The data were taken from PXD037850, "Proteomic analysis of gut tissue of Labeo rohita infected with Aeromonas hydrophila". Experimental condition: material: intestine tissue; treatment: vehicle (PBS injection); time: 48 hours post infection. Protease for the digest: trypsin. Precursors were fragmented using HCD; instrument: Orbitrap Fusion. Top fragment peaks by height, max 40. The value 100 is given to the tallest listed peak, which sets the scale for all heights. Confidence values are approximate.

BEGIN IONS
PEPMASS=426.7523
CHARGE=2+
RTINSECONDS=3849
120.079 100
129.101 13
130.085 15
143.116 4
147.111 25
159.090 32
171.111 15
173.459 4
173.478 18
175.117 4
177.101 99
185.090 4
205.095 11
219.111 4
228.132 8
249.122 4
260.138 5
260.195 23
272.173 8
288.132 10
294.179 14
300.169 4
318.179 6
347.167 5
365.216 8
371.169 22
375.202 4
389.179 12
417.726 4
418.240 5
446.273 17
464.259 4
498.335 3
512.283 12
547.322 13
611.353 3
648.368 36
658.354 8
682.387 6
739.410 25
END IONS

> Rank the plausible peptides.
IGAVFAFK
P(correct): 99%
Other possibilities: n/a

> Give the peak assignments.
F immonium at 120.079, y1 at 147.111, y7 at 739.410, y1-17 at 130.085, b2 at 171.111, y2 at 294.179, y1-18 at 129.101, y4 at 512.283, y3 at 365.216, internal-GAV at 228.132, internal-AVF at 318.179, y6 at 682.387, precursor-17^2+ at 418.240, internal-GAVF at 375.202, a2 at 143.116, y5 at 611.353

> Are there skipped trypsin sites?
Count: 0.

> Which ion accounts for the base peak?
The ion F immonium gives the peak at m/z 120.079; it corresponds to the immonium ion of phenylalanine.